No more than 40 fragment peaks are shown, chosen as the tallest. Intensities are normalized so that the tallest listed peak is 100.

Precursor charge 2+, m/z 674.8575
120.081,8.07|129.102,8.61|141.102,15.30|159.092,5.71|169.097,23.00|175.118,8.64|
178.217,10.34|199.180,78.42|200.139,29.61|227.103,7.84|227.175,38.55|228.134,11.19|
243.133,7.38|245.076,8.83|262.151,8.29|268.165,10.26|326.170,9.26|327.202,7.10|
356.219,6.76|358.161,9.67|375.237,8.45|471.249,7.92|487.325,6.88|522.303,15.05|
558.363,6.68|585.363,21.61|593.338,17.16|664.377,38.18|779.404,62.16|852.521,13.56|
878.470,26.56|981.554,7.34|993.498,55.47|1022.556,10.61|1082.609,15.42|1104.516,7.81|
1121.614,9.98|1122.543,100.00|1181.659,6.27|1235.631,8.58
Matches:
* LLEDVDAAFLSR: firm
Modified residues: none; Calculated monoisotopic mass: 1347.7034 Da; Precursor error: -2.2 ppm; Cleavages seen: 11 of 11; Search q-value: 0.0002; Protein: Mitochondrial chaperone BCS1 (BCS1L, Q9Y276); Residues: 280-291; Measured neutral mass: 1347.700 Da; Peptide ends: one end was not made by the enzyme; Stretches of unproven order: none
Marked peaks: 175.118 y1; 262.151 y2; 375.237 y3; 522.303 y4; 593.338 y5; 664.377 y6; 779.404 y7; 878.470 y8; 993.498 y9; 1122.543 y10; 1235.631 y11; 227.175 b2; 356.219 b3; 471.249 b4; 1104.516 y10-H2O; 199.180 a2; 243.133 int. LE; 245.076 int. ED; 358.161 int. LED; 120.081 F immonium

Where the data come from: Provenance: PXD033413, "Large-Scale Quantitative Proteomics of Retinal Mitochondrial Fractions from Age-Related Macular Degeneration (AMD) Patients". organism=Homo sapiens. The sample: material: retinal pigment epithelium, organelle-enriched fraction; clinical group: early AMD (Minnesota Grading System stage 2). Digest: trypsin. Mass spectrometer: Orbitrap Fusion Lumos.